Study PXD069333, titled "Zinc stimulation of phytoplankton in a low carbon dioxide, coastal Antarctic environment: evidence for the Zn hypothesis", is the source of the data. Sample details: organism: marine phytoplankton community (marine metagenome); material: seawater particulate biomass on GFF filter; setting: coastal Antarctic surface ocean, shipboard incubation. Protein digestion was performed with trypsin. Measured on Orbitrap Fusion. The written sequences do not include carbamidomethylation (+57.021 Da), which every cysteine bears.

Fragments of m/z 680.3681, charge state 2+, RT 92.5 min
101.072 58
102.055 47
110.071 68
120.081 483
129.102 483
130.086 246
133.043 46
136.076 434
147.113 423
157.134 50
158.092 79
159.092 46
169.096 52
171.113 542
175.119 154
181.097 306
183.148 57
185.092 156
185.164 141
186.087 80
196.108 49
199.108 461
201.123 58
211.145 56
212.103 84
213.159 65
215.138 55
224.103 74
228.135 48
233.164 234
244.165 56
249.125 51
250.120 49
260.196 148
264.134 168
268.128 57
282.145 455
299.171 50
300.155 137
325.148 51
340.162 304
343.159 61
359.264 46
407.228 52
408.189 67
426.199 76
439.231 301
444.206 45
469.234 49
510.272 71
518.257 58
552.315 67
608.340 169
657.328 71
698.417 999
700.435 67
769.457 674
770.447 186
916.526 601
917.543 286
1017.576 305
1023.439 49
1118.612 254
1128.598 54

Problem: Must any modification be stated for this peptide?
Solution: No, none.

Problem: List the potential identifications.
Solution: GSPTTFAPNQVIK (99%)

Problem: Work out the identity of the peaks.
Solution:
  698.417 y6
  769.457 y7
  916.526 y8
  171.113 internal PT-CO
  129.102 y1-H2O
  120.081 immonium F
  199.108 internal PT
  282.145 internal PTT-H2O
  147.113 y1
  181.097 internal PT-H2O
  1017.576 y9
  340.162 internal PNQ
  439.231 internal PNQV
  1118.612 y10
  130.086 y1-NH3
  608.340 y11++
  185.092 internal SP
  260.196 y2
  185.164 internal VI-CO
  300.155 internal PTT
  212.103 internal PN
  426.199 b5-H2O
  224.103 b3-H2O
  552.315 internal PNQVI
  213.159 internal VI
  343.159 b4
  101.072 immonium Q
  518.257 internal PTTFA
  169.096 internal AP
  249.125 internal TF
  325.148 b4-H2O
  228.135 internal QV
  359.264 y3
  444.206 b5

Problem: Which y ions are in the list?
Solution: y1, y2, y3, y6, y7, y8, y9, y10 and y11.